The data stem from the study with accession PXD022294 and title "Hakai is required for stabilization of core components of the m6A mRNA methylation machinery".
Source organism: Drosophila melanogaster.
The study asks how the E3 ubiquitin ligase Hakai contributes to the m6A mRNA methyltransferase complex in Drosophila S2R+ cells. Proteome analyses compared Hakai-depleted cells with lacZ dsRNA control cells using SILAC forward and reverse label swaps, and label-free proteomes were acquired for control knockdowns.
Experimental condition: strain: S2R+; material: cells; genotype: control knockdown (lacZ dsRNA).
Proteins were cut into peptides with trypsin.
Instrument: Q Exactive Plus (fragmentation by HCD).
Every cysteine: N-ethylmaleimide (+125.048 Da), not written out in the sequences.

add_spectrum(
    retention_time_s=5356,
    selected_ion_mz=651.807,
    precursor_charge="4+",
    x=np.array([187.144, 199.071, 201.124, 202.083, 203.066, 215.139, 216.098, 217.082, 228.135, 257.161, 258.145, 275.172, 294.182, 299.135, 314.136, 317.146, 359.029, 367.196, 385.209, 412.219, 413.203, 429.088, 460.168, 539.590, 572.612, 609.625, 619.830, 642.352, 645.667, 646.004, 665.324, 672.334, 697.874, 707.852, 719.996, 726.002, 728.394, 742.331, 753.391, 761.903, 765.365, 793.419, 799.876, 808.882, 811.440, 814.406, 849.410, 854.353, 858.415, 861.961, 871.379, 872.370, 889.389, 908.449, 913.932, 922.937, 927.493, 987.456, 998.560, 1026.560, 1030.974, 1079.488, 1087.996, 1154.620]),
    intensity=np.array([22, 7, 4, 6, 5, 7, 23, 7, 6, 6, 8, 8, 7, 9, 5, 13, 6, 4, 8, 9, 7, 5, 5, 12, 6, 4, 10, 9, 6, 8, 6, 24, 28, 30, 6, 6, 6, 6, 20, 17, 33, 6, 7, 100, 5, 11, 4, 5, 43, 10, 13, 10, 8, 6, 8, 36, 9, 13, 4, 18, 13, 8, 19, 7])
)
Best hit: TNTINSEEVSDAGSYKDKGNEAFK (confidence 0.99)
Molecular formula: C109H170N30O44 | Intensity explained: 69% | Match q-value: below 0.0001 | Order not shown by the fragments: T1-N2, G13-K16, G19-A22, F23-K24
Fragment assignments: [(187.144, "internal TI-CO"), (199.071, "b2-NH3"), (202.083, "internal NS"), (203.066, "internal SD"), (215.139, "internal TI"), (216.098, "b2"), (217.082, "internal SE"), (228.135, "internal IN"), (294.182, "y2"), (299.135, "b3-H2O"), (317.146, "b3"), (412.219, "b4-H2O"), (413.203, "b4-NH3"), (460.168, "internal NSEE"), (539.590, "y15+++"), (572.612, "y16+++"), (665.324, "y6"), (672.334, "y12++"), (707.852, "y13++"), (742.331, "b7-H2O"), (765.365, "y14++"), (793.419, "y7"), (799.876, "y15-H2O++"), (808.882, "y15++"), (849.410, "y16-H2O++"), (858.415, "y16++"), (871.379, "b8-H2O"), (872.370, "b8-NH3"), (889.389, "b8"), (908.449, "y8"), (913.932, "y17-H2O++"), (922.937, "y17++"), (987.456, "y18++"), (1030.974, "y19++"), (1079.488, "y20-NH3++"), (1087.996, "y20++")]
Likely also present: NRETIAELVQK/2 at m/z 650.86, with y2 275.172, b7 814.406, b8 927.493, b9 1026.560, b10 1154.620